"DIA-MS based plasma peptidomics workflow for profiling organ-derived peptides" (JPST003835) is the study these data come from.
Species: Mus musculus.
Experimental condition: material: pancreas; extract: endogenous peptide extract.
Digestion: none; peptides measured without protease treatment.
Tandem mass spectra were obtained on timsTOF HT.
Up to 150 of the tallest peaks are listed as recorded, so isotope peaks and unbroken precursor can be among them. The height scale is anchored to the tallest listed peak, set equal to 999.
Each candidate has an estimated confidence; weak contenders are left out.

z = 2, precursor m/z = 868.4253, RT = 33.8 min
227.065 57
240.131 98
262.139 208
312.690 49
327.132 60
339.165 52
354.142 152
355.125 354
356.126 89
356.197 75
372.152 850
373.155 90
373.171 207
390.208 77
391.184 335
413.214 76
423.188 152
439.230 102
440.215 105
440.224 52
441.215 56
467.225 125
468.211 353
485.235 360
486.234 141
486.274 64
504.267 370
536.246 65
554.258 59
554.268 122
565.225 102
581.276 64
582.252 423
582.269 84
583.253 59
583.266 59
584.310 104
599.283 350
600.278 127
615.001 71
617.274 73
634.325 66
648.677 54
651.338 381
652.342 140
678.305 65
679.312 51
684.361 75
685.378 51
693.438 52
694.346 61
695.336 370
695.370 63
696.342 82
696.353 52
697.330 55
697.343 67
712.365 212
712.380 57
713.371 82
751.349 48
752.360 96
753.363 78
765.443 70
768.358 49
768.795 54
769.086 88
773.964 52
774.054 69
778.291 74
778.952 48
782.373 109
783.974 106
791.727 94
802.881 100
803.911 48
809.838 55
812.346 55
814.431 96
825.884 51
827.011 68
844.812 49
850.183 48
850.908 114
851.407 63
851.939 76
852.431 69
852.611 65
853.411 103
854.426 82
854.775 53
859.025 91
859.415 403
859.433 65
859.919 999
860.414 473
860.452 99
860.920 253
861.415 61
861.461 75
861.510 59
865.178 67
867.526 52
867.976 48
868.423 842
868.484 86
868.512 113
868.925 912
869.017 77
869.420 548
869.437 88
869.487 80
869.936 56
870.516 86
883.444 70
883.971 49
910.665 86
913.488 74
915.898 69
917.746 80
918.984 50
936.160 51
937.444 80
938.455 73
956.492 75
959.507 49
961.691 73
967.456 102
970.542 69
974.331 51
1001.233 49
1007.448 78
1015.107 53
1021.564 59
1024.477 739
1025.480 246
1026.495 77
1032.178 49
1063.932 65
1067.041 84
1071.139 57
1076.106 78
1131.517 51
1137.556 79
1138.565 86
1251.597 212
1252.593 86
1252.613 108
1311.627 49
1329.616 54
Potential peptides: {"QDQINIGNAMFIEKD": "99%"}
Modifications: none
Calculated monoisotopic mass: 1734.8247 Da
Intensity explained: 64%
Backbone bonds with an ion: 11 of 14
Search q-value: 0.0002
Measured neutral mass: 1734.836 Da
Annotated peaks:
859.919	parent-17^2+
868.925	parent^2+ M+1
372.152	b3
868.423	parent^2+
1024.477	y9
869.420	parent^2+ M+2
860.414	parent-17^2+ M+1
582.252	b5-17
859.415	parent-18^2+
651.338	y5
504.267	y4
695.336	b6-17
485.235	b4
355.125	b3-17
468.211	b4-17
599.283	b5
391.184	y3
860.920	parent-17^2+ M+2
1025.480	y9 M+1
1251.597	y11
712.365	b6
262.139	y2
373.171	y3-18
354.142	b3-18
486.234	b4 M+1
652.342	y5 M+1
467.225	b4-18
782.373	y6
853.411	y7
967.456	y8
752.360	b7-17
373.155	b3 M+1
356.126	b3-17 M+1
1138.565	y10 M+1
1252.593	y11 M+1
696.342	b6-17 M+1
713.371	b6 M+1
937.444	b9-17
1137.556	y10
753.363	b7-17 M+1
1007.448	y9-17
938.455	b9-17 M+1
883.444	b8
697.343	b6-17 M+2
581.276	b5-18
694.346	b6-18
861.415	parent-17^2+ M+3
583.253	b5-17 M+1
227.065	b2-17